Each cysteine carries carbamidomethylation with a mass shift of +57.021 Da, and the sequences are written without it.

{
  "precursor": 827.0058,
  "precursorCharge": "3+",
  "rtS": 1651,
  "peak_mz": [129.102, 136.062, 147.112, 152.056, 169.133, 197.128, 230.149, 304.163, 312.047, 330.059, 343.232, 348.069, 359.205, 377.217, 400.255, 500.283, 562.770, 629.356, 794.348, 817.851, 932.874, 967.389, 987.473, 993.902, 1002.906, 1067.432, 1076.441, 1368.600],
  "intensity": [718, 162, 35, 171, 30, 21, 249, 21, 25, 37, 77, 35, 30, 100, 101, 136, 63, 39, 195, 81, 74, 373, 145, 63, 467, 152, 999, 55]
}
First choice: TKFAS(+79.97)DDEHDEHDENGATGPVK
ID confidence: confident
Mods: phosphorylation on S5 | Formula: C99H148N29O44P | Precursor mass error: -0.7 ppm | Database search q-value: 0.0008 | Precursor neutral mass: 2477.996 Da | Order taken from the database: T1-K2, A4-S5, E8-H9, D10-E11, D13-N15, G16-T18, P20-V21
Marked peaks: y_1-H2O+ (129.102) | y_1+ (147.112) | PV-CO internal (169.133) | PV internal (197.128) | b_2+ (230.149) | y_3+ (343.232) | b_3-H2O+ (359.205) | b_3+ (377.217) | y_4+ (400.255) | y_11++ (562.770) | y_7+ (629.356) | parent-H3PO4+++ (794.348) | y_15++ (817.851) | y_17++ (932.874) | y_18-H3PO4++ (967.389) | y_10+ (987.473) | y_19-H3PO4++ (1002.906) | y_20-H3PO4++ (1076.441) | y_13+ (1368.600)

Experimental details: Sample origin: Homo sapiens. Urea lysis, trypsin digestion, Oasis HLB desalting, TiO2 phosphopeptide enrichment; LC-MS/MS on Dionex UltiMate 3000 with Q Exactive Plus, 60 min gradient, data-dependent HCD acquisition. Experimental condition: material: cancer cell line. Peptides were produced with trypsin as the protease. Instrument = Q Exactive Plus.